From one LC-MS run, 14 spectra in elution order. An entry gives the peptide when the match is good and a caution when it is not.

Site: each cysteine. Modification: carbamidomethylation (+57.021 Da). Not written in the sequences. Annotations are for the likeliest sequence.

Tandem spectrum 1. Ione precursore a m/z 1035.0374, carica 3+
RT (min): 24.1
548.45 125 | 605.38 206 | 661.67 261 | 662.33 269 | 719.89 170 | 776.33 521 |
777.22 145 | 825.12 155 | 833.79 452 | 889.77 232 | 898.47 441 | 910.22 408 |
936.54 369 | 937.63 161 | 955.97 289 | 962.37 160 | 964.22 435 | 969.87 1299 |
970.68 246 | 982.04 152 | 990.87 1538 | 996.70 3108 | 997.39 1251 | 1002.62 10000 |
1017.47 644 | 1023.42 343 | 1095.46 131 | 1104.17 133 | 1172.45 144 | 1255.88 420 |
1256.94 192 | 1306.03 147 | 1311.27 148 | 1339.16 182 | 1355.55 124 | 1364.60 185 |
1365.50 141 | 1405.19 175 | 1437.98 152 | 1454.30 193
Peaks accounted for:
605.38 y5
936.54 y8
661.67 y12²⁺
898.47 y16²⁺
955.97 y17²⁺
997.39 y25³⁺
910.22 y24-H3PO4³⁺
662.33 b6-H3PO4
1002.62 precursor-H3PO4³⁺
937.63 y8 13C
Candidates, best first: {"NYAES[Phospho]DHS[Phospho]EDEDNDNNSATTEESNKK": "leaning, 80%", "NY[Phospho]AESDHS[Phospho]EDEDNDNNSATTEESNKK": "doubtful, 5%"}
Localization is not certain.
Protein match: Arginine-glutamic acid dipeptide repeats protein (Rere, Q80TZ9) | Protein positions: 49-74

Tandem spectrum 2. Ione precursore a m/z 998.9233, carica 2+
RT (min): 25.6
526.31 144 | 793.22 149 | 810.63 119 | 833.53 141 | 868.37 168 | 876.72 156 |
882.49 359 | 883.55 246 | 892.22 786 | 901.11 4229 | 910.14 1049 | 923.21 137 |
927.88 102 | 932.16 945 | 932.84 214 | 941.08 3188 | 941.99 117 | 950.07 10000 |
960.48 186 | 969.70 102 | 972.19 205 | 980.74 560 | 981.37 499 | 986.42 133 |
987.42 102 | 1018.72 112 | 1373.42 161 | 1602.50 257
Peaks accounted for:
892.22 b8
882.49 b17²⁺
950.07 precursor-H3PO4²⁺
Candidates, best first: {"RGTGGS[Phospho]ES[Phospho]SKANGLTAESK": "doubtful, 25%", "RGT[Phospho]GGSES[Phospho]SKANGLTAESK": "doubtful, 15%", "RGT[Phospho]GGS[Phospho]ESSKANGLTAESK": "doubtful, 15%", "RGTGGS[Phospho]ESS[Phospho]KANGLTAESK": "doubtful, 10%"}
Localization is not certain.

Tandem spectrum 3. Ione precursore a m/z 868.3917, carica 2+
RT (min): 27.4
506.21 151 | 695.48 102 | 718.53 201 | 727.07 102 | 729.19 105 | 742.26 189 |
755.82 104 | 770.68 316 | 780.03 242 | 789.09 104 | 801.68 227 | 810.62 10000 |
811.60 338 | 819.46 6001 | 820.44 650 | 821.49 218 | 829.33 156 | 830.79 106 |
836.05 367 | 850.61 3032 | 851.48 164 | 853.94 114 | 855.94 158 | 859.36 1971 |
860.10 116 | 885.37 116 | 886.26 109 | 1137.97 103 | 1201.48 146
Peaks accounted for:
718.53 y14²⁺
819.46 precursor-H3PO4²⁺
859.36 precursor-H2O²⁺
Candidates, best first: {"ENGPREPAAGGS[Phospho]LSGTR": "doubtful, 30%", "ENGPREPAAGGSLS[Phospho]GTR": "doubtful, 25%", "ENGPREPAAGGSLSGT[Phospho]R": "doubtful, 10%"}
Localization is not certain.

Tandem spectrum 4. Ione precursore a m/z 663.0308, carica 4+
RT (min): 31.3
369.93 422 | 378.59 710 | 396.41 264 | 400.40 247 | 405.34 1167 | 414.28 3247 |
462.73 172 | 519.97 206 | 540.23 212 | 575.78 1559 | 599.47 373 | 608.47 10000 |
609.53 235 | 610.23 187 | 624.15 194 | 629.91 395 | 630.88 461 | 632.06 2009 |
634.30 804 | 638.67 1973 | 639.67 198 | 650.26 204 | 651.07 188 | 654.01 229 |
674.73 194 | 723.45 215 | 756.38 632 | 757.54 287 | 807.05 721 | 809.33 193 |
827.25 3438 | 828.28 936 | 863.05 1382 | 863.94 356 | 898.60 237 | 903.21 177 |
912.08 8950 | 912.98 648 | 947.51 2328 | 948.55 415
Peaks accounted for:
396.41 y7²⁺
723.45 y13²⁺
807.05 y14²⁺
912.08 y16²⁺
608.47 y16³⁺
947.51 y17²⁺
540.23 b5
756.38 b7
827.25 b8
414.28 b8²⁺
898.60 y17-H3PO4²⁺
405.34 b8-H2O²⁺
575.78 y16-H3PO4³⁺ or y15³⁺
863.05 y16-H3PO4²⁺ or y15²⁺
638.67 precursor-H3PO4⁴⁺
757.54 b7 13C
828.28 b8 13C
Candidates, best first: {"TARPNSEAPLS[Phospho]GS[Phospho]EDADDSNKLSK": "doubtful, 25%", "TARPNSEAPLSGSEDADDS[Phospho]NKLS[Phospho]K": "doubtful, 20%", "TARPNSEAPLS[Phospho]GSEDADDSNKLS[Phospho]K": "doubtful, 15%", "TARPNSEAPLS[Phospho]GSEDADDS[Phospho]NKLSK": "doubtful, 15%"}
Localization is not certain.

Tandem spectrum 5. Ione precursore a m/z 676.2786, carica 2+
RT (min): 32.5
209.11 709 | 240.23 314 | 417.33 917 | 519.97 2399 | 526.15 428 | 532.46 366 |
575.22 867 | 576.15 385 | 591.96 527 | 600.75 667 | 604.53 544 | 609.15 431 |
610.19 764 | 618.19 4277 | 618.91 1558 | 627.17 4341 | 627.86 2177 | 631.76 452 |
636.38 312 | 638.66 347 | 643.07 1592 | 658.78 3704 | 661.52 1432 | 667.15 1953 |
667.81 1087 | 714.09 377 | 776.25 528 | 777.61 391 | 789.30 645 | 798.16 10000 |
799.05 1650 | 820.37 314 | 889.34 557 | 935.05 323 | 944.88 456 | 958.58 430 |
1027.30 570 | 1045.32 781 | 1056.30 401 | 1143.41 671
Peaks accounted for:
417.33 y3
532.46 y4
661.52 y5
776.25 y6
889.34 y7
1056.30 y8
1143.41 y9
209.11 b2
820.37 b7
958.58 y8-H3PO4
519.97 y8-H2O²⁺
1045.32 y9-H3PO4
591.96 y10-H3PO4²⁺
627.17 precursor-H3PO4²⁺
667.15 precursor-H2O²⁺
Candidates, best first: {"AHSS[Phospho]LDEDLER": "leaning, 75%", "AHS[Phospho]SLDEDLER": "doubtful, 20%"}
Localization is not certain.
Protein match: Inactive serine/threonine-protein kinase TEX14 (Tex14, Q7M6U3) | Protein positions: 1355-1365

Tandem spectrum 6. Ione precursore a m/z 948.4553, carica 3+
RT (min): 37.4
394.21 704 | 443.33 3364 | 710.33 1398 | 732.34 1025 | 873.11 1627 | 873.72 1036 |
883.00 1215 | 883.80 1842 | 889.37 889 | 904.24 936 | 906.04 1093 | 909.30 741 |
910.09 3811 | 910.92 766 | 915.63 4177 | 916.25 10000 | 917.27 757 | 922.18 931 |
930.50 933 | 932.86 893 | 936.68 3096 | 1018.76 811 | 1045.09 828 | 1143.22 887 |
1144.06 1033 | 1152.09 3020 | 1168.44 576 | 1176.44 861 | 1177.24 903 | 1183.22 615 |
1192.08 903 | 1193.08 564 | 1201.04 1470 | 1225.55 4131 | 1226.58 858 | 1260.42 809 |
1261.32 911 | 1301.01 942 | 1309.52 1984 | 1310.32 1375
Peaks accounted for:
443.33 y4
710.33 y7
732.34 y13²⁺
883.00 y16²⁺
1045.09 y19²⁺
1225.55 y22²⁺
1261.32 y23²⁺
1309.52 y24²⁺
906.04 y25³⁺
394.21 b4
1201.04 b22²⁺
1176.44 y22-H3PO4²⁺
1018.76 b19-H3PO4²⁺
1192.08 b22-H2O²⁺
873.72 y24³⁺ or y16-H2O²⁺
1177.24 y21²⁺ or y10
916.25 precursor-H3PO4³⁺
Candidates, best first: {"KPPAPPS[Phospho]PVQSQSPSTNWS[Phospho]PAVPAKK": "tentative, 45%", "KPPAPPS[Phospho]PVQSQS[Phospho]PSTNWSPAVPAKK": "doubtful, 20%", "KPPAPPS[Phospho]PVQSQSPS[Phospho]TNWSPAVPAKK": "doubtful, 5%", "KPPAPPSPVQSQS[Phospho]PSTNWS[Phospho]PAVPAKK": "doubtful, 5%"}
Localization is not certain.

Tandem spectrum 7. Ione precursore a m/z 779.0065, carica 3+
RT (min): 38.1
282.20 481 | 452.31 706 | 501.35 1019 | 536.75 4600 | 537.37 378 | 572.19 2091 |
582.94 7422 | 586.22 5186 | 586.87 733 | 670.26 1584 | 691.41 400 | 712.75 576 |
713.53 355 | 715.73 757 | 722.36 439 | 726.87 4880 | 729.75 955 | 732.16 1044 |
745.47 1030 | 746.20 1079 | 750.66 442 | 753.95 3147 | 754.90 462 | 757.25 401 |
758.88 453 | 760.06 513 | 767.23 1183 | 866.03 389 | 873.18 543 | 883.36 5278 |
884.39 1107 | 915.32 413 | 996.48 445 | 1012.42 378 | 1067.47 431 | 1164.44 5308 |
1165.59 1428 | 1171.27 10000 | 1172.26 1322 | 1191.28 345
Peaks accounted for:
883.36 y8
996.48 y9
1067.47 y10
1164.44 y11
582.94 y11²⁺
732.16 y14²⁺
873.18 b6
501.35 b7²⁺
536.75 b8²⁺
1171.27 b9
670.26 b11²⁺
726.87 b12²⁺
537.37 b9-H3PO4²⁺
586.22 b9²⁺ or b10-H3PO4²⁺
746.20 precursor-H3PO4³⁺
884.39 y8 13C
1165.59 y11 13C
1172.26 b9 13C
Candidates, best first: {"[Gln->pyro-Glu]-QRRS[Phospho]S[Phospho]DQAVPAIPTSNSYSK": "fairly confident, 90%"}
Backbone bonds with an ion: 7 of 19 | Protein match: Serine/threonine-protein kinase MARK2 (Mark2, Q05512) | Protein positions: 405-424

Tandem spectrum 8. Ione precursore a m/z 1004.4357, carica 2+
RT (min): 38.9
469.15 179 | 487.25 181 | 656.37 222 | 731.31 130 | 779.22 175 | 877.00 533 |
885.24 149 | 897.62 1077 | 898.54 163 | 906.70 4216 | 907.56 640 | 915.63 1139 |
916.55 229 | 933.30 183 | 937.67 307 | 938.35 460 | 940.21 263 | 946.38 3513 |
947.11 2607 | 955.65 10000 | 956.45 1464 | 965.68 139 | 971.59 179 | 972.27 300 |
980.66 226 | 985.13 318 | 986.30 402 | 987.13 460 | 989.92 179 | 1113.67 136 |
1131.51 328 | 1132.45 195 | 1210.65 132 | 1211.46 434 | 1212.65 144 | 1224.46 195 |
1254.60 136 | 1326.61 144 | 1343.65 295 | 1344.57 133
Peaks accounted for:
656.37 y6
1131.51 y10
1343.65 y12
877.00 b7
779.22 b7-H3PO4
946.38 b8-H2O
947.11 b8-NH3
955.65 precursor-H3PO4²⁺
1132.45 y10 13C
1344.57 y12 13C
Candidates, best first: {"S[Phospho]RSSS[Phospho]PDSKMELGTPLR": "doubtful, 25%", "SRS[Phospho]SS[Phospho]PDSKMELGTPLR": "doubtful, 20%", "SRSS[Phospho]S[Phospho]PDSKMELGTPLR": "doubtful, 15%", "S[Phospho]RS[Phospho]SSPDSKMELGTPLR": "doubtful, 10%"}
Localization is not certain.

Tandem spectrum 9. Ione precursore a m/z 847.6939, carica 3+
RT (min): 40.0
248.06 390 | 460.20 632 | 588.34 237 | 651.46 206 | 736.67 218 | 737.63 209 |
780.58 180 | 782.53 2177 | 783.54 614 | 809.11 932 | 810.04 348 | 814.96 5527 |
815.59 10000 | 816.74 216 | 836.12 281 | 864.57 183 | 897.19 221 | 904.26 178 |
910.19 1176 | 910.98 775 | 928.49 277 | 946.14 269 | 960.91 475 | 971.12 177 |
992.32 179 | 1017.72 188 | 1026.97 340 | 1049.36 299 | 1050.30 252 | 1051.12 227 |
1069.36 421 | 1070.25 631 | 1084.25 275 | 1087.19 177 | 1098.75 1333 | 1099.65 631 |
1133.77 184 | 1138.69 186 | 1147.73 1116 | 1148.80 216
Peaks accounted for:
248.06 y2
460.20 y4
588.34 y5
736.67 y13²⁺
946.14 y17²⁺
1069.36 b9
1147.73 b20²⁺
897.19 y17-H3PO4²⁺
928.49 b17-H3PO4²⁺
1098.75 b20-H3PO4²⁺
814.96 precursor-H3PO4³⁺
Candidates, best first: {"RVIS[Phospho]DSESDIGGS[Phospho]DVEFKPDTK": "tentative, 60%", "RVISDS[Phospho]ESDIGGS[Phospho]DVEFKPDTK": "doubtful, 15%", "RVISDSES[Phospho]DIGGS[Phospho]DVEFKPDTK": "doubtful, 5%"}
Localization is not certain.
Protein match: DNA mismatch repair protein Msh6 (Msh6, P54276) | Protein positions: 249-270

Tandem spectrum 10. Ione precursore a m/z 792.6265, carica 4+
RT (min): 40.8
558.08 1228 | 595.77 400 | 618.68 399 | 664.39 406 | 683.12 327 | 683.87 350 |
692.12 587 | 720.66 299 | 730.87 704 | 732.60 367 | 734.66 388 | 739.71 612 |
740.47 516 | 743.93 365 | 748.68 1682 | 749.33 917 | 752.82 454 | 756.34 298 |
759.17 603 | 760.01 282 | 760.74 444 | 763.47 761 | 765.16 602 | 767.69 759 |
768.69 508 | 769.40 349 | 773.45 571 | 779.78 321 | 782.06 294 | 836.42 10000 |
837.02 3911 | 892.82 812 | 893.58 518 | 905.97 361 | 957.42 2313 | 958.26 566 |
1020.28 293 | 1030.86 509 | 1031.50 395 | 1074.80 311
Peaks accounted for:
836.42 y17²⁺
558.08 y17³⁺
892.82 y18²⁺
957.42 y19²⁺
749.33 b14²⁺
Candidates, best first: {"TPSS[Phospho]PSKSPASFEIPASTTEADGDGLNKPAK": "doubtful, 30%", "TPSSPSKS[Phospho]PASFEIPASTTEADGDGLNKPAK": "doubtful, 20%", "T[Phospho]PSSPSKSPASFEIPASTTEADGDGLNKPAK": "doubtful, 20%", "TPS[Phospho]SPSKSPASFEIPASTTEADGDGLNKPAK": "doubtful, 10%"}
Localization is not certain.

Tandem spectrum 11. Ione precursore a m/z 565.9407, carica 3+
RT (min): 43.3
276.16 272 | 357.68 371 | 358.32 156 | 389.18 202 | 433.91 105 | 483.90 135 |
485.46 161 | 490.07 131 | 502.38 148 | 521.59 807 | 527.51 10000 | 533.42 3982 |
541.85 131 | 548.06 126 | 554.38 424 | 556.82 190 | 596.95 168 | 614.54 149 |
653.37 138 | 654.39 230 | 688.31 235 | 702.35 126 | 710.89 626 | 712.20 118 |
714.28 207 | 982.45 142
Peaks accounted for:
276.16 y2
389.18 y3
357.68 y6²⁺
527.51 b4
982.45 b8
654.39 b11²⁺
710.89 b12²⁺
533.42 precursor-H3PO4³⁺
Candidates, best first: {"HLYISS[Phospho]SNPDLITR": "tentative, 55%", "HLYISSS[Phospho]NPDLITR": "tentative, 40%"}
Localization is not certain.
Protein match: Tyrosine-protein phosphatase non-receptor type 21 (Ptpn21, Q62136) | Protein positions: 584-597

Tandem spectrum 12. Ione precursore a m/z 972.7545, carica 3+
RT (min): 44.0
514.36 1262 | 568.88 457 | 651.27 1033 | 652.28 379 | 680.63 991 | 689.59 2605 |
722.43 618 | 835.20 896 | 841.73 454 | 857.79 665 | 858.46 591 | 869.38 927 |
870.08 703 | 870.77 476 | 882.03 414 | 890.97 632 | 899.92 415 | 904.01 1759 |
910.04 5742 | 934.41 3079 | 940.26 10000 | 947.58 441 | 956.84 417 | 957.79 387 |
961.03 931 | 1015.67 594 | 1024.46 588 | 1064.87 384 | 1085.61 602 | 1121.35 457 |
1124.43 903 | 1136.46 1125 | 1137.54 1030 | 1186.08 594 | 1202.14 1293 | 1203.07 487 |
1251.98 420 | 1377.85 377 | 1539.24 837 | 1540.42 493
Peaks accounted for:
514.36 y4
651.27 y5
722.43 y6
869.38 y7
1136.46 y10
568.88 y10²⁺
1377.85 y13
689.59 y13²⁺
1064.87 y20²⁺
1121.35 y21²⁺
1186.08 y22²⁺
1539.24 b13
1024.46 b19²⁺
1202.14 b22²⁺
841.73 b16-H3PO4²⁺
1124.43 b21-H2O²⁺
680.63 y13-H2O²⁺ or y13-NH3²⁺
940.26 precursor-H3PO4³⁺
652.28 y5 13C
1540.42 b13 13C
Candidates, best first: {"S[Phospho]CSMELHGEGNQEPGSPAVFAHPLER": "tentative, 55%", "SCS[Phospho]MELHGEGNQEPGSPAVFAHPLER": "doubtful, 35%"}
Localization is not certain.
Protein match: DENN domain-containing protein 4C (Dennd4c, A6H8H2) | Protein positions: 1246-1271

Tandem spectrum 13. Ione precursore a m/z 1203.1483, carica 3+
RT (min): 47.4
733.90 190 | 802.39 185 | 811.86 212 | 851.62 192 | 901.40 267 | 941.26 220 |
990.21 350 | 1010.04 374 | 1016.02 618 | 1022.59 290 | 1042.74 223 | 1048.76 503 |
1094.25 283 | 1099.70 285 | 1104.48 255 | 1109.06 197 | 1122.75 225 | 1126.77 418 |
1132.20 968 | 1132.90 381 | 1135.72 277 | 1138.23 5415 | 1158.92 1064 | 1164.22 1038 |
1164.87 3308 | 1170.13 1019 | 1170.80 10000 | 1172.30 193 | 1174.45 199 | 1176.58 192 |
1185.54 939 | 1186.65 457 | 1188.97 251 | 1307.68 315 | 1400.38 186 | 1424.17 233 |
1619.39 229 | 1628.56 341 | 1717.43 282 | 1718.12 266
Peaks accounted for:
990.21 y15²⁺
1104.48 y17²⁺
1048.76 y26³⁺
1164.87 y29³⁺
1628.56 b15
1022.59 b18²⁺
1717.43 b29²⁺
941.26 y15-H3PO4²⁺
1132.20 y29-H3PO4³⁺
1158.92 y29-H2O³⁺
1170.80 precursor-H3PO4³⁺
Candidates, best first: {"DSFDDRGPSLNPVLDYDHGSRS[Phospho]QES[Phospho]GYYDR": "doubtful, 15%", "DSFDDRGPSLNPVLDYDHGS[Phospho]RSQES[Phospho]GYYDR": "doubtful, 10%", "DSFDDRGPSLNPVLDYDHGS[Phospho]RS[Phospho]QESGYYDR": "doubtful, 10%"}
Localization is not certain.

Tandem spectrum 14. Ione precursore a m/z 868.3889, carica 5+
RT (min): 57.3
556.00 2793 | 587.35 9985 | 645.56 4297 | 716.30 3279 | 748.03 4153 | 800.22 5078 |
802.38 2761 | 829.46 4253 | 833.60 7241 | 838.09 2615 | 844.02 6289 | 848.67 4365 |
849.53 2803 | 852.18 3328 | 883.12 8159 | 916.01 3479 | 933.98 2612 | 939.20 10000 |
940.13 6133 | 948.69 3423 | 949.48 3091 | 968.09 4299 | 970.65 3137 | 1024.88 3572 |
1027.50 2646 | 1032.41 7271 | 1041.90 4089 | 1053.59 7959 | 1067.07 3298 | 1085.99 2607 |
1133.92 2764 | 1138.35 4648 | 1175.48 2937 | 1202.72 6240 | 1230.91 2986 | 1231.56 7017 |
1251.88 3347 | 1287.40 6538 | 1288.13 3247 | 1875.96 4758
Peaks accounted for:
587.35 y5
716.30 y6
1032.41 y17²⁺
1202.72 y20²⁺
1230.91 y21²⁺
1287.40 y22²⁺
833.60 b15²⁺
883.12 b16²⁺
968.09 b18²⁺
1138.35 b21²⁺
1875.96 b34-H3PO4²⁺
848.67 precursor-H3PO4⁵⁺
Candidates, best first: {"AFQKVPELLGPEDQLVLGPDQPEDEVGES[Phospho]S[Phospho]EEEPVESR": "tentative, 55%"}

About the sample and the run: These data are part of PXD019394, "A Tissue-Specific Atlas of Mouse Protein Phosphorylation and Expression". Organism of origin: Mus musculus. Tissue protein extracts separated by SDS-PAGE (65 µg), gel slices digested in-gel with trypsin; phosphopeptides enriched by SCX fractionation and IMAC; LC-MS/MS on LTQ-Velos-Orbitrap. The protease here was trypsin. Method used for fragmentation: CID. Fragments were measured at unit resolution, so match them within 0.5 m/z.